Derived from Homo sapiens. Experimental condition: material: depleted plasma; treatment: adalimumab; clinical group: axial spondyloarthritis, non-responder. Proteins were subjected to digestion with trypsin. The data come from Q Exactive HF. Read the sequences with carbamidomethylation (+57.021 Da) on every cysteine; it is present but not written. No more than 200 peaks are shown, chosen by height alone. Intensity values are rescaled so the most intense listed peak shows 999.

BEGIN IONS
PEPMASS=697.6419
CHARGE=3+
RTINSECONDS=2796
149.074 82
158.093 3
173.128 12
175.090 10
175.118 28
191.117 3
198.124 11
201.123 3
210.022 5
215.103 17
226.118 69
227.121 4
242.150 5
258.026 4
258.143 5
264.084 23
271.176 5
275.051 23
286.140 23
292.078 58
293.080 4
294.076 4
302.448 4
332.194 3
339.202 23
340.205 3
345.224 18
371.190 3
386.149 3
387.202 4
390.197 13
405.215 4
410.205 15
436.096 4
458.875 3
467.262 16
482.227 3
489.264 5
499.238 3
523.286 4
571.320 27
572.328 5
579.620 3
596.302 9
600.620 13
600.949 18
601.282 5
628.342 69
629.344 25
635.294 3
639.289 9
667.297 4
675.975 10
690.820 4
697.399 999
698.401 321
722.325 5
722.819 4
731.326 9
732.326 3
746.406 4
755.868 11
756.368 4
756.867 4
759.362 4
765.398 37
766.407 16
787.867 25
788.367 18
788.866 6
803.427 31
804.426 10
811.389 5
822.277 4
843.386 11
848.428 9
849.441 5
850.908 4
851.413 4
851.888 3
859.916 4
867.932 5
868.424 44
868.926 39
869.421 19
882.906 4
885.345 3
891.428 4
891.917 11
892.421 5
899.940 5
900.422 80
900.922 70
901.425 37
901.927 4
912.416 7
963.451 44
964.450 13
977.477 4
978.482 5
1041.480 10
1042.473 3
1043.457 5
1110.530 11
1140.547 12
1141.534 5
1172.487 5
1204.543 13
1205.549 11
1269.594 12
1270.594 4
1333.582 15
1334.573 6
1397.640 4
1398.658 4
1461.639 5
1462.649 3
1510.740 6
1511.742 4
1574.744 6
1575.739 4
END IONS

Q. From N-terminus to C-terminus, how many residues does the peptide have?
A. Residue count: 17.

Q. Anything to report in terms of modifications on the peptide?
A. Yes. Present: deamidation on Q7 and oxidation on M10.

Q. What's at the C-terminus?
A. That is arginine (R).

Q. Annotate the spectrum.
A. 175.118 y1 +R; 345.224 y3 +GL; 571.320 y5 +PE; 628.342 y6 +G; 765.398 y7 +H; 1041.480 y9 +EM(ox); 1204.543 y10 +Y; 1333.582 y11 +Q(deam); 667.297 y11^2+; 1461.639 y12 +Q; 731.326 y12^2+; 1574.744 y13 +L; 787.867 y13^2+; 851.888 y14^2+ +Q; 900.422 y15^2+ +P; 600.620 y15^3+; 292.078 b2 +MC; 158.093 y1-NH3; 271.176 y2-NH3; 977.477 y9-CH4SO; 1140.547 y10-CH4SO; 1269.594 y11-CH4SO; 635.294 y11-CH4SO^2+; 1397.640 y12-CH4SO; 722.325 y12-H2O^2+; 755.868 y13-CH4SO^2+; 843.386 y14-NH3^2+; 868.424 y15-CH4SO^2+; 891.428 y15-H2O^2+; 891.917 y15-NH3^2+; 264.084 a2; 339.202 int PQL; 371.190 int LQQ(deam); 386.149 int CPQ; 467.262 int PQLQ; 596.302 int PQLQQ(deam); 759.362 int PQLQQ(deam)Y; 293.080 b2 isotope; 340.205 int PQL isotope; 572.328 y5 isotope; 600.949 y15^3+ isotope; 601.282 y15^3+ 2nd isotope; 629.344 y6 isotope; 756.368 y13-CH4SO^2+ isotope; 756.867 y13-CH4SO^2+ 2nd isotope; 766.407 y7 isotope; 788.367 y13^2+ isotope; 788.866 y13^2+ 2nd isotope; 868.926 y15-CH4SO^2+ isotope; 869.421 y15-CH4SO^2+ 2nd isotope; 892.421 y15-NH3^2+ isotope; 900.922 y15^2+ isotope; 901.425 y15^2+ 2nd isotope; 901.927 y15^2+ 3rd isotope; 1205.549 y10 isotope; 1270.594 y11-CH4SO isotope; 1462.649 y12 isotope; 1575.739 y13 isotope

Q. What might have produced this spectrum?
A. MCPQLQQ(deam)YEM(ox)HGPEGLR, firm